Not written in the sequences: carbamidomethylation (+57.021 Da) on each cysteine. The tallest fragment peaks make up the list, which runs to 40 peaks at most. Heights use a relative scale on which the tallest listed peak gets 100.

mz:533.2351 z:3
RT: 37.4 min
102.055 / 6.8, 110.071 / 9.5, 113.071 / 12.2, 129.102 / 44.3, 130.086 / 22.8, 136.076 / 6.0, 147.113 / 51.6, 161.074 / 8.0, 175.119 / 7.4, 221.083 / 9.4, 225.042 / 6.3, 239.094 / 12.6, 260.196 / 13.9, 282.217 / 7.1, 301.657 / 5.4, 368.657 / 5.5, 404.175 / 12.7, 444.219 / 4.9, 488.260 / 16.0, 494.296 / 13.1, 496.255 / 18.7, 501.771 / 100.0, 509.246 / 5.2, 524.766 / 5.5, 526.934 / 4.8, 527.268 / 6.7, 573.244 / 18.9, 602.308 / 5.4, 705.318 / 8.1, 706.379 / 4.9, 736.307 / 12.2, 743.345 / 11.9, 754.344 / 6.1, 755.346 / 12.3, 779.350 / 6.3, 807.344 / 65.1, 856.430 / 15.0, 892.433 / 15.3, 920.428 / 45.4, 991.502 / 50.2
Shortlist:
1. GMGSLEAM[+15.9949]ENGSKDR, probability 60%
Measured neutral mass: 1596.683 Da
Matched peaks:
  102.055 imm(E)
  161.074 a(2)+
  175.119 y(1)+
  705.318 y(13)++
Looks chimeric with: M[+15.9949]GRPDYAIK/2 at m/z 533.77, with y(1)+ 147.113, y(2)+ 260.196, y(4)+ 494.296, b(5)+ 573.244, y(6)+ 706.379, b(6)+ 736.307, b(7)+ 807.344, b(8)+ 920.428

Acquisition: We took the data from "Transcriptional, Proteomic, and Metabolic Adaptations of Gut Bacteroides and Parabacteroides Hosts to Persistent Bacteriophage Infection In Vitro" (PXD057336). Digested with trypsin. The peptide ions were fragmented by HCD; the mass spectrometer was Orbitrap Exploris 480.